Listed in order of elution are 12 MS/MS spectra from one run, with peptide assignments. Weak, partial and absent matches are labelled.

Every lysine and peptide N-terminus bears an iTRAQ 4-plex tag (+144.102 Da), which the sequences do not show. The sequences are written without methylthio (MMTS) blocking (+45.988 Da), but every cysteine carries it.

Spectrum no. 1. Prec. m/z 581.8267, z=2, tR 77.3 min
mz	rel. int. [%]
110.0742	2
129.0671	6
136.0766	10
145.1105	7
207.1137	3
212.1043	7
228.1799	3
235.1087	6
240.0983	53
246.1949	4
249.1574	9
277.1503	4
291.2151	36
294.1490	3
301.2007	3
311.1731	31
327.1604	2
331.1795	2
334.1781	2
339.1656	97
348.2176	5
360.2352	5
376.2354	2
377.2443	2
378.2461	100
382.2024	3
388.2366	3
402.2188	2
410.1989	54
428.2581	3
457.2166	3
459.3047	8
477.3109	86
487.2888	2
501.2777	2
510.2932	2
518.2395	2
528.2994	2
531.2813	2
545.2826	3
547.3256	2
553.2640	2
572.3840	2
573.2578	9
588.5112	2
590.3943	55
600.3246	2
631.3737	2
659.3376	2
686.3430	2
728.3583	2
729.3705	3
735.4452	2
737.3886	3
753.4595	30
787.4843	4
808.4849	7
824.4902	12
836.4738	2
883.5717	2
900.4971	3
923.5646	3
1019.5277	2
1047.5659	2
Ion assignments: no ion series assigned
Best hit: no confident match

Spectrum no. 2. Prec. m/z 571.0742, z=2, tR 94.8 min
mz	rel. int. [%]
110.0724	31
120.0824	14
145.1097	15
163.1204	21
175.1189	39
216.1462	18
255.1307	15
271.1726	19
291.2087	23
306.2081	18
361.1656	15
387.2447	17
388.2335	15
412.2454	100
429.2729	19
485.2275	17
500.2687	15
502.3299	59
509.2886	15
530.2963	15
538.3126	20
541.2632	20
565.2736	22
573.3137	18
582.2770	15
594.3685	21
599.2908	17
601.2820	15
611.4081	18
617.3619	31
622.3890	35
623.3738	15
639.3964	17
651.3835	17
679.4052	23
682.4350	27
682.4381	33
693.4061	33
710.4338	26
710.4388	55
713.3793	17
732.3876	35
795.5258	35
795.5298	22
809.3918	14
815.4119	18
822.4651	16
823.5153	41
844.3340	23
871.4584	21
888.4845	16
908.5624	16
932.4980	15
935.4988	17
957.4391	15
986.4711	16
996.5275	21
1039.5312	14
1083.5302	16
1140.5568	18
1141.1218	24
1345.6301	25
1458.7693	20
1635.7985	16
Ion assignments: no ion series assigned
Best hit: no reliable match

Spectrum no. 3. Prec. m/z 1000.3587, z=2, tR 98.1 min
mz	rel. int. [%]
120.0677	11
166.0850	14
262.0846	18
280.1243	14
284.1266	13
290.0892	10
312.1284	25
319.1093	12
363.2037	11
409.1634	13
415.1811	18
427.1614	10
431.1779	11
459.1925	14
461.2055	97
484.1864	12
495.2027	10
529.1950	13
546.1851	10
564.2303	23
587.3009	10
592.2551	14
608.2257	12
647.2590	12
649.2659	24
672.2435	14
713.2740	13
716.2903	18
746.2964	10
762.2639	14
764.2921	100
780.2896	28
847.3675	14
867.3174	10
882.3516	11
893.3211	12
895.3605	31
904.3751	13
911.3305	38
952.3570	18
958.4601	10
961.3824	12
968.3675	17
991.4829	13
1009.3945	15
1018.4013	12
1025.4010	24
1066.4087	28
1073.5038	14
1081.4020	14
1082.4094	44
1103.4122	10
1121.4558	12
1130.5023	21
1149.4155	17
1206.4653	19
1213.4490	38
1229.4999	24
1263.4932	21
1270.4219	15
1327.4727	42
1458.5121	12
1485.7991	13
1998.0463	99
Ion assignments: no ion series assigned
Best hit: unidentified

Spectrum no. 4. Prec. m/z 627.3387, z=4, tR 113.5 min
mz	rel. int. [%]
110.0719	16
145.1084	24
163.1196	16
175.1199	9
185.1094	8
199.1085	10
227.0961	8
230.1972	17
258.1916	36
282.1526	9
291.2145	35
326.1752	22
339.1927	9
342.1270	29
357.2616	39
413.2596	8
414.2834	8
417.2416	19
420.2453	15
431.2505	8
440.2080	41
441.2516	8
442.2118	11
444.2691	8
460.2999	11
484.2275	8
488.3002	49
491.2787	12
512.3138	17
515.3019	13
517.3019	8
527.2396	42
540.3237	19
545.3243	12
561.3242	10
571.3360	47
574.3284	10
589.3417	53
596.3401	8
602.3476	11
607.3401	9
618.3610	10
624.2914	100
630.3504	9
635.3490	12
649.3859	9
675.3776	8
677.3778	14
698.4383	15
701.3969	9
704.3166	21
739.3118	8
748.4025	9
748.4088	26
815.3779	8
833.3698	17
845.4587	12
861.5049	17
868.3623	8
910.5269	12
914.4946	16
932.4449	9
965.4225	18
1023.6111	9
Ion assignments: no ion series assigned
Best hit: no confident match

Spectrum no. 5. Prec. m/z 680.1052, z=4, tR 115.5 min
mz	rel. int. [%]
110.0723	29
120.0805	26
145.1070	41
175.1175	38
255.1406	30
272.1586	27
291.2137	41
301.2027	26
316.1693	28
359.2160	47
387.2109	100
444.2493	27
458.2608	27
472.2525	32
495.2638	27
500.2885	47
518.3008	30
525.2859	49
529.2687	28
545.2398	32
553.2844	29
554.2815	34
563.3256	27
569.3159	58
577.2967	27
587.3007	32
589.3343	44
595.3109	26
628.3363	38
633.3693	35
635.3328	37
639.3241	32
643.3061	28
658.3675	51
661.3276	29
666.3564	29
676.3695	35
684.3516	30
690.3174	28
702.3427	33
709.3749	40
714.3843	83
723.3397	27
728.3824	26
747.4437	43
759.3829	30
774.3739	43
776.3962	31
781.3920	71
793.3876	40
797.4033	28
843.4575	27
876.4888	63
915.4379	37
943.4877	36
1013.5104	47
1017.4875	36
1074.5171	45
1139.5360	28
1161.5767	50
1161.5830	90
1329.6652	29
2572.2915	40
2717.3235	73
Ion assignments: no ion series assigned
Best hit: unidentified

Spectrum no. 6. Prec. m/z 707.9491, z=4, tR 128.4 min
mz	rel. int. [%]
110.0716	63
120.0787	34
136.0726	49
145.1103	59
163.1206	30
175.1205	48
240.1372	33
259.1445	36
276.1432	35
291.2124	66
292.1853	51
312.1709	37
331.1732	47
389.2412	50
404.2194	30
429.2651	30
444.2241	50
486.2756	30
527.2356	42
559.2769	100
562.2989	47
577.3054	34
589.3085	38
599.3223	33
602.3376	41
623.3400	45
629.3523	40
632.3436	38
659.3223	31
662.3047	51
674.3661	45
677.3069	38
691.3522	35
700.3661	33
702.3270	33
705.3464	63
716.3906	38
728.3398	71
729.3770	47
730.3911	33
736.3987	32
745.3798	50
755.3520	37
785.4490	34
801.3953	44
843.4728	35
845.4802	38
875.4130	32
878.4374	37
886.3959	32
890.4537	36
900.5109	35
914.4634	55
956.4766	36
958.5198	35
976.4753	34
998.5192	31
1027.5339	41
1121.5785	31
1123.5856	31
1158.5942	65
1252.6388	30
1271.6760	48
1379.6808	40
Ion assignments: no ion series assigned
Best hit: no reliable match

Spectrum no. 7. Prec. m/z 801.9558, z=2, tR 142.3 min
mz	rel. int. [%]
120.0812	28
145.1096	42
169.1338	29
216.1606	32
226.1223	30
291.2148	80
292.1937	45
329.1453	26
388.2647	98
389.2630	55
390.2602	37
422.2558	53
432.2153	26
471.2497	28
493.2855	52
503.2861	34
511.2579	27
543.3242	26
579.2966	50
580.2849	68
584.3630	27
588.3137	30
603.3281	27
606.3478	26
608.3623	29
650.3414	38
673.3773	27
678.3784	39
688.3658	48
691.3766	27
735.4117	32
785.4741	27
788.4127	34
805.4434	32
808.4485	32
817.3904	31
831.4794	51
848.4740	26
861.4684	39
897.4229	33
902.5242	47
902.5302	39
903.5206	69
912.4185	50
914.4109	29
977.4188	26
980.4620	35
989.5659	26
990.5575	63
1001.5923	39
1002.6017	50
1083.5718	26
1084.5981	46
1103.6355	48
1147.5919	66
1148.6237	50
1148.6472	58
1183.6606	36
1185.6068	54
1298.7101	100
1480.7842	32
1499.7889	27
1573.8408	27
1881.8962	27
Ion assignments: no ion series assigned
Best hit: no reliable match

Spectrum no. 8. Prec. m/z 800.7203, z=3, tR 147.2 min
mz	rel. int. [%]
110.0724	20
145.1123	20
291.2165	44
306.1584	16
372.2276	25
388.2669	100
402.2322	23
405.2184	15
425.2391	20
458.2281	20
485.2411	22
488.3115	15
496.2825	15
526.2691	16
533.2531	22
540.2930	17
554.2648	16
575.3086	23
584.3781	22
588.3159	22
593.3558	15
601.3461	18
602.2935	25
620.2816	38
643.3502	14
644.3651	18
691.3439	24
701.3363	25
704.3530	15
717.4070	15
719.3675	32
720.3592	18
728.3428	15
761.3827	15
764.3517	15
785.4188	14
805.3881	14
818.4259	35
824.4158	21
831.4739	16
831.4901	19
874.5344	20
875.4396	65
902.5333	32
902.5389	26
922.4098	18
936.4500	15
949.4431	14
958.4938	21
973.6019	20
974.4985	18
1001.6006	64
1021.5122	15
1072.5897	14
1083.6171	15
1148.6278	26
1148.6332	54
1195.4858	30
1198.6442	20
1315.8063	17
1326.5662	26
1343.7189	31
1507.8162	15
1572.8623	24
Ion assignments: no ion series assigned
Best hit: no reliable match

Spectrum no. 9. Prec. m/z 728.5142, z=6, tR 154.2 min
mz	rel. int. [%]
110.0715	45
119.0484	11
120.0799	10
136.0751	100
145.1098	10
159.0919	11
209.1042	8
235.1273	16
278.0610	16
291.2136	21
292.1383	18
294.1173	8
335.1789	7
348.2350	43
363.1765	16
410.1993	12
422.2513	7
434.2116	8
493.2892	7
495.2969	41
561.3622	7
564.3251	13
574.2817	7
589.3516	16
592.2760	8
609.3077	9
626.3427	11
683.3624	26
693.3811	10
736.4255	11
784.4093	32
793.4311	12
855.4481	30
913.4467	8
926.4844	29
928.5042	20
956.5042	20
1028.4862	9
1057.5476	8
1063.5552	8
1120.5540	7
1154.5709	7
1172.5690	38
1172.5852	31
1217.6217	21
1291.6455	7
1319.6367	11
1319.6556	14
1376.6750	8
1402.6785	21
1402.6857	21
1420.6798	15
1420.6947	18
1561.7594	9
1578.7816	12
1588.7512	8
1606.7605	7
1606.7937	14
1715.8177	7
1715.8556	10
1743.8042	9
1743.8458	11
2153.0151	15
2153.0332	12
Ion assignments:
136.0751	imm. Y
110.0715	imm. H
348.2350	y2
495.2969	y3
784.4093	y6
1172.5852	b8
855.4481	y7
926.4844	y8
683.3624	y5
1217.6217	y11
1402.6857	b10-H2O
291.2136	y1
928.5042	a6
956.5042	b6
1420.6947	b10
292.1383	int. PGH
363.1765	int. PGHA
589.3516	b3
278.0610	int. CQ
1606.7937	b11
1319.6556	b9
793.4311	b5
2153.0332	b17-H2O
1578.7816	a11
1743.8458	b12
159.0919	imm. W
626.3427	y4
736.4255	b4
145.1098	whole tag
120.0799	imm. F
609.3077	y11^2
1588.7512	b11-H2O
434.2116	int. PGHAA
1057.5476	b7
1063.5552	y9
209.1042	int. HA
1154.5709	b8-H2O
561.3622	a3
1291.6455	a9
1120.5540	y10
Best hit: DGKFGYTDFTWHPTAGTYYYVCQIPGHAATGMFGK
Confidence: strong
Calculated mass: 4365.0487 Da | Precursor error: -1.6 ppm

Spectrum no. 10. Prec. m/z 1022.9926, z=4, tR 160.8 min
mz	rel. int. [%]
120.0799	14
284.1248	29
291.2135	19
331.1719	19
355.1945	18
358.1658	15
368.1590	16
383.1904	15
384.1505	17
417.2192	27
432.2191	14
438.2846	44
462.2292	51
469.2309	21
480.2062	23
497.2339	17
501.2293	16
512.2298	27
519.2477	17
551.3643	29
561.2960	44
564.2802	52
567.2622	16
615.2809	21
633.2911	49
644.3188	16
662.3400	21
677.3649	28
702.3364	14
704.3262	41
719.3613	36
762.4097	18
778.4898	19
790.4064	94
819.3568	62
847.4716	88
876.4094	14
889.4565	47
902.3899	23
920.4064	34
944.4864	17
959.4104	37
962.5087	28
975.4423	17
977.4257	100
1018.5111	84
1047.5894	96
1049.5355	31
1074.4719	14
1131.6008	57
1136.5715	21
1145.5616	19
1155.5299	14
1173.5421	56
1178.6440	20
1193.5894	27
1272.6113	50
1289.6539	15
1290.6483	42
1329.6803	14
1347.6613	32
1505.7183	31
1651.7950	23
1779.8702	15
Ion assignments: no ion series assigned
Best hit: unknown

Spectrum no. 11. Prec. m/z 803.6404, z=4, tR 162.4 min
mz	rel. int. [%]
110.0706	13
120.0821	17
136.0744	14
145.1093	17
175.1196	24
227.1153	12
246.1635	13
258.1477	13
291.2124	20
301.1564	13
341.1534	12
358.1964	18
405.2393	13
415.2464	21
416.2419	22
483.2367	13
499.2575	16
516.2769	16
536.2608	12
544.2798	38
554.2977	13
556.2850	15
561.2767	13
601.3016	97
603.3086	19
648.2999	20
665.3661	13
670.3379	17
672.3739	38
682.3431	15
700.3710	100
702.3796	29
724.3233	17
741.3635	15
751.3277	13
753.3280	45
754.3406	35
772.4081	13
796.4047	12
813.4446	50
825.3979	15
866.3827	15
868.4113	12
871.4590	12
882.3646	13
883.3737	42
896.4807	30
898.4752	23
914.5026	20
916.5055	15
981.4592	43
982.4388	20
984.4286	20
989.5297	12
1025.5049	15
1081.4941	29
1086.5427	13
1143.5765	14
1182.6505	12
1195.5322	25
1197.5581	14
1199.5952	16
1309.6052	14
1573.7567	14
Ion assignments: no ion series assigned
Best hit: no peptide assigned

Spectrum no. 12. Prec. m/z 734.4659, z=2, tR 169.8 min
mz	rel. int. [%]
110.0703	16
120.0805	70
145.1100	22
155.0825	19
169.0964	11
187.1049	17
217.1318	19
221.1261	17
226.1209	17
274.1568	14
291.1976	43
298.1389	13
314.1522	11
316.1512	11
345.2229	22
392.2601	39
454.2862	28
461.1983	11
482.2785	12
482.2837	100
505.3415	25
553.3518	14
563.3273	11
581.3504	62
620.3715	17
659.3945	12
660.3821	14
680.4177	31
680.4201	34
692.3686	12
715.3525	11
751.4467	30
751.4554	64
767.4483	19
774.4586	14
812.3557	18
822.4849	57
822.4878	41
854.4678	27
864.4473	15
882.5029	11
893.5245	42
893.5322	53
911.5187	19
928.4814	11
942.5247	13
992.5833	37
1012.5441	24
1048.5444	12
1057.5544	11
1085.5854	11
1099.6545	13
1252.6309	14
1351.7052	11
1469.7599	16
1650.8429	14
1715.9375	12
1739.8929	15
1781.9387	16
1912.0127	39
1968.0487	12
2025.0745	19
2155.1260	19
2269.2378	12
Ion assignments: no ion series assigned
Best hit: no peptide assigned

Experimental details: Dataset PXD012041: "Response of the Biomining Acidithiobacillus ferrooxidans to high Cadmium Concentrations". The sample was obtained from Acidithiobacillus ferrooxidans ATCC 53993. The study asks how the biomining acidophile Acidithiobacillus ferrooxidans ATCC 53993 copes with high cadmium concentrations. Cells grown without cadmium, cells adapted to 100 mM CdSO4 and cells given a 60 min shock in 75 mM CdSO4 were compared by iTRAQ 4-plex quantitative proteomics. The three labelled samples were pooled into one mix, which was injected three times as technical replicates. Sample details: strain: ATCC 53993; material: cells; itraq mix: control (114), adapted to 100 mM CdSO4 (115), 60 min shock in 75 mM CdSO4 (116). The digest was prepared with trypsin. Spectrometer: TripleTOF 5600.